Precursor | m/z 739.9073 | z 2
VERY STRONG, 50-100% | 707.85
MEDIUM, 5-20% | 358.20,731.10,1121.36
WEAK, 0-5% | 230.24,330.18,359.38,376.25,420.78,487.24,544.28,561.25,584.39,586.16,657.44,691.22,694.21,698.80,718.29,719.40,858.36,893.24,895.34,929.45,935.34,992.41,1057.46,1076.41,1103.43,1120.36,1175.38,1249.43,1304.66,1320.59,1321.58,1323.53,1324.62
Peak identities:
ion	m/z
y1 +K(+229.16)	376.25
y3 +PA	544.28
y8	1121.36
y8^2+	561.25
b3 +(+229.16)-QPE	584.39
b6 +GM(+15.99)F	935.34
precursor-18^2+	731.10
Sequence: (+229.16)-QPEGM(+15.99)FPAK(+229.16)
Posterior probability: 98%
Modified residues: a TMT 6/10/11-plex tag on the N-terminus, oxidation on M5 and a TMT 6/10/11-plex tag on K9 | Formula: C61[13C]8H109N13[15N]2O18S | Intensity explained: 16% | Backbone bonds with an ion: 4 of 8 | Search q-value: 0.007

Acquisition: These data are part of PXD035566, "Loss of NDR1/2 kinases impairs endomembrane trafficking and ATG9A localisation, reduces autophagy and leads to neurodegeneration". The biological material was derived from Mus musculus. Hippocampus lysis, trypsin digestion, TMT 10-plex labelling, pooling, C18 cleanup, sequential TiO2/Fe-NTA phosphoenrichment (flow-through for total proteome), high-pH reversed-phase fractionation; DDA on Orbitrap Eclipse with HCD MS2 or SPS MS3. Conditions of this sample: strain: C57BL/6J background; material: hippocampus; time: postnatal day 20; extract: total proteome (phospho-enrichment flow-through), high-pH reversed-phase fraction; tmt mix: 5 control and 5 Ndr1/2 double knockout hippocampi; fraction: high-pH fraction 4. The proteins underwent trypsin digestion. These are CID spectra acquired on Orbitrap Eclipse. MS2 resolution: low (0.5 m/z tolerance).